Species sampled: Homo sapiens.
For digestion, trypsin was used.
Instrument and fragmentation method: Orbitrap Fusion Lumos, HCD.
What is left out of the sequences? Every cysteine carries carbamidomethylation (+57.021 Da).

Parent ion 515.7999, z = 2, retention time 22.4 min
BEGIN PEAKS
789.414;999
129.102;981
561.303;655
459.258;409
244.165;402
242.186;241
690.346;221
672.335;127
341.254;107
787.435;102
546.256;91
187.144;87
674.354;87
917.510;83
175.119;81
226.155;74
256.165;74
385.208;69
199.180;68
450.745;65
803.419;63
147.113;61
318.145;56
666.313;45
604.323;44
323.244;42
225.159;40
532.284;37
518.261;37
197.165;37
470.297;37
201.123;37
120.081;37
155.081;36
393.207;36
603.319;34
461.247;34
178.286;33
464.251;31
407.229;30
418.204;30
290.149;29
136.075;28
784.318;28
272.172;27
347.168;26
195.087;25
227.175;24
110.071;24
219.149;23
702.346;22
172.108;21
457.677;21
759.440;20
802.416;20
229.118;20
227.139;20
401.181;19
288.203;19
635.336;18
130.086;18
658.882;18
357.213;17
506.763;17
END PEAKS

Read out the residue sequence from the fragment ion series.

The precursor sits at m/z 515.7999 with charge 2+, so the neutral mass is 1029.585 Da.

y ladder as read from the C-terminus, with water plus a proton (19.018) as the base:
y1 147.113: +128.095 = K
y2 244.165: +97.052 = P
y3 407.229: +163.064 = Y
y4 464.251: +57.022 = G
y5 561.303: +97.052 = P
y6 690.346: +129.043 = E
y7 789.414: +99.068 = V
y8 917.510: +128.096 = K
MH+ minus the last y ion: 113.08 = L/I

b ions, from the N-terminus, starting at a proton (1.007):
b2 242.186: +241.179 = perhaps K + L/I (order unknown)
b3 341.254: +99.068 = V
b4 470.297: +129.043 = E
b 787.435: +317.138 = perhaps M + W (order unknown)
Interval from the last b ion to the full peptide (MH+ less H2O): 225.15 = perhaps K + P (order unknown)

The peptide assignment is LKVEPGYPK, for which the calculated mass is 1029.586 Da. Telling L from I takes more than these masses.

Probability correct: 99%
Matched peaks:
789.414,y7
129.102,y1-H2O
561.303,y5
459.258,y8++
244.165,y2
242.186,b2
690.346,y6
672.335,y6-H2O
341.254,b3
787.435,b7
917.510,y8
226.155,y2-H2O
450.745,y8-NH3++
147.113,y1
318.145,internal PGY
323.244,b3-H2O
225.159,b2-NH3
470.297,b4
201.123,internal VE-CO
155.081,internal PG
464.251,y4
407.229,y3
136.075,Imm-Y
759.440,a7
229.118,internal VE
227.139,y2-NH3
130.086,y1-NH3
357.213,internal KVE